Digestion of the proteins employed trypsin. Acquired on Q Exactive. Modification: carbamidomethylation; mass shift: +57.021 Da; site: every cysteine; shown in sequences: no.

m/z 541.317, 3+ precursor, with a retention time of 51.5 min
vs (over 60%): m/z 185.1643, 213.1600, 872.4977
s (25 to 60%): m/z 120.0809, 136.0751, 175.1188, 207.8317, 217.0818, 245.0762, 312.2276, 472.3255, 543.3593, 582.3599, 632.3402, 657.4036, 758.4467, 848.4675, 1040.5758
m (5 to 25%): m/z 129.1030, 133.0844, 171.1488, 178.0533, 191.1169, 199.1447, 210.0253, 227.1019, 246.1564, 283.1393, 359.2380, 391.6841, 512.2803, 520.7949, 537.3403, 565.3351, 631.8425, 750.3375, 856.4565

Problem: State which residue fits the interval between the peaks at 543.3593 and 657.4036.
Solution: It works out to 114.0443, which fits asparagine (N) (residue mass 114.0429).

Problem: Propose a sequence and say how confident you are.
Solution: VLVVGNPANTNALIAR
Certainty: very high

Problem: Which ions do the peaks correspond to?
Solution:
175.1188 → y1
246.1564 → y2
359.2380 → y3
472.3255 → y4
543.3593 → y5
657.4036 → y6
758.4467 → y7
872.4977 → y8
1040.5758 → y10
520.7949 → y10^2
213.1600 → b2
312.2276 → b3
582.3599 → b6
512.2803 → y10-NH3^2
565.3351 → b6-NH3
185.1643 → a2
171.1488 → int VV-CO
199.1447 → int VV
283.1393 → int NPA

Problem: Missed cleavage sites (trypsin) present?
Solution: The peptide contains none.

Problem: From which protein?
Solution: Malate dehydrogenase (mdh, A0A9R0NYX6), residues 127 to 142.

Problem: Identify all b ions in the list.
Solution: b2, b3 and b6.